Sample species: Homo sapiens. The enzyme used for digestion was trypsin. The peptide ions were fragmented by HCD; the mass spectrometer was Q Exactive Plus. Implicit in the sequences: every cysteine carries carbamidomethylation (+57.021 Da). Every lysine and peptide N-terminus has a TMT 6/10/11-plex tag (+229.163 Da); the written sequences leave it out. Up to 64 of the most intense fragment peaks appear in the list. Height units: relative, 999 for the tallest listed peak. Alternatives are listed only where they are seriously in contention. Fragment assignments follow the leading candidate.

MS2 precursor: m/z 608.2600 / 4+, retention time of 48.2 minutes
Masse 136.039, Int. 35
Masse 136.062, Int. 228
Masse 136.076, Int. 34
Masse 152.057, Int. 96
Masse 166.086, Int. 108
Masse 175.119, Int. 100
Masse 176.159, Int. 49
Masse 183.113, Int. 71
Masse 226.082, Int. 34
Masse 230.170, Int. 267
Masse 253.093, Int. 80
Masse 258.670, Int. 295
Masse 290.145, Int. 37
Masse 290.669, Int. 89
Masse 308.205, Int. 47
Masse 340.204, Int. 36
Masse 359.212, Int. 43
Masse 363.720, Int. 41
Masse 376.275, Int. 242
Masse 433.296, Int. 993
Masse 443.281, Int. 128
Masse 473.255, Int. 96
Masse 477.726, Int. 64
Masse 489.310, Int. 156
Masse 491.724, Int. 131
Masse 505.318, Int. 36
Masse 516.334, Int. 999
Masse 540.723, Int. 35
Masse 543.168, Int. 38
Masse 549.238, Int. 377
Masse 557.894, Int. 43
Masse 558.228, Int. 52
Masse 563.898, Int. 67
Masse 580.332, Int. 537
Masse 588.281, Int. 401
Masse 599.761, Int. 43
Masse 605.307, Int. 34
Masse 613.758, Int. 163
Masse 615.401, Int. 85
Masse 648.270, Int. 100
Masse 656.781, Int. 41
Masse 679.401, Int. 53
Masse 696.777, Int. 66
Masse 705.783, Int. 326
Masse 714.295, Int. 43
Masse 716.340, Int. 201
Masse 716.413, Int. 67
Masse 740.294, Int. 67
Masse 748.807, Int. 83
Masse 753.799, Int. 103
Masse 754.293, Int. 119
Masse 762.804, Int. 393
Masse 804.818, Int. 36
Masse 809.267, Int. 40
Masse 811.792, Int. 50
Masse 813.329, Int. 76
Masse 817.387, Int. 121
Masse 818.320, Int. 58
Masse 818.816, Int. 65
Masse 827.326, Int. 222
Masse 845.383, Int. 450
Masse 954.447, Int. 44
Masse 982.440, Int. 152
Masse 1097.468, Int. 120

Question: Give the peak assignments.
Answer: 376.28 (y1 +K), 433.30 (y2 +G), 580.33 (y3 +M[Oxidation]), 290.67 (y3++), 679.40 (y4 +V), 340.20 (y4++), 359.21 (b1 +E), 473.26 (b2 +N), 588.28 (b3 +D), 716.34 (b4 +Q), 845.38 (b5 +E), 982.44 (b6 +H), 491.72 (b6++), 1097.47 (b7 +D), 549.24 (b7++), 613.76 (b8++ +E), 811.79 (b11++ +S[Phospho]DN), 516.33 (y3-CH4SO), 258.67 (y3-CH4SO++), 615.40 (y4-CH4SO), 308.21 (y4-CH4SO++), 540.72 (b7-NH3++), 648.27 (b9-H3PO4++), 705.78 (b10-H3PO4++), 762.80 (b11-H3PO4++), 827.33 (b12-H3PO4++), 817.39 (a5), 954.45 (a6), 253.09 (internal HD), 230.17 (cleaved tag)

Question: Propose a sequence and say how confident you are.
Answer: ENDQEHDES[Phospho]DNEVM[Oxidation]GK (confidence 0.99)

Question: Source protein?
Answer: Oxysterol-binding protein-related protein 8 (OSBPL8, Q9BZF1), residues 334 to 349.

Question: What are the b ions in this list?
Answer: b1, b2, b3, b4, b5, b6, b7, b8 and b11.

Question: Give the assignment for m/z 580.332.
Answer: The ion y3 accounts for m/z 580.332: the last 3 residues (MGK), charge 1+.

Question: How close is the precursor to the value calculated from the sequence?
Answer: Taking 608.2597 as the calculated m/z, the error equals +0.5 ppm.